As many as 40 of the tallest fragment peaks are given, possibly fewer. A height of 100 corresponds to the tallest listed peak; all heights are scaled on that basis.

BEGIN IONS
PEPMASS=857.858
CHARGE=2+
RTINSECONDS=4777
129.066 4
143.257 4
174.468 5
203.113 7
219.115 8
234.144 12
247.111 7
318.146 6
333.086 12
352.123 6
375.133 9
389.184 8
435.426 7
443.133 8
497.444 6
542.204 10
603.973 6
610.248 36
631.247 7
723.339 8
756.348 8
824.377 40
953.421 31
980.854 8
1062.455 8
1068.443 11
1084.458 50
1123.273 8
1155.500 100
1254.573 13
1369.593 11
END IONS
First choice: GAGC[Carbamidomethyl]DVAMETLC[Carbamidomethyl]TDSK, 99%
Molecular formula: C66H111N19O28S3
Theoretical neutral mass: 1713.7008 Da
Intensity explained: 76%
Bond coverage: 10 of 15
Protein: Teneurin-3 (TENM3, Q9P273)
Position in protein: 770-785
Species: Homo sapiens
Residues whose order the peaks leave open: G1-A2, G3-C4, C12-D14, S15-K16
Peaks accounted for: y2 at 234.144; y5 at 610.248; y6 at 723.339; y7 at 824.377; y8 at 953.421; y9 at 1084.458; y10 at 1155.500; y11 at 1254.573; y12 at 1369.593; b2 at 129.066; b7 at 631.247; b5-H2O at 443.133; b6-H2O at 542.204; int GC[Carbamidomethyl]D at 333.086; int C[Carbamidomethyl]DV at 375.133

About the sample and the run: The sample was obtained from Homo sapiens. Recorded for this sample: strain: OVCAR3; material: exosomes from cell culture; health: epithelial ovarian cancer; method: Q Exactive LC-MS/MS. Digestion enzyme: trypsin. Fragmentation type: HCD.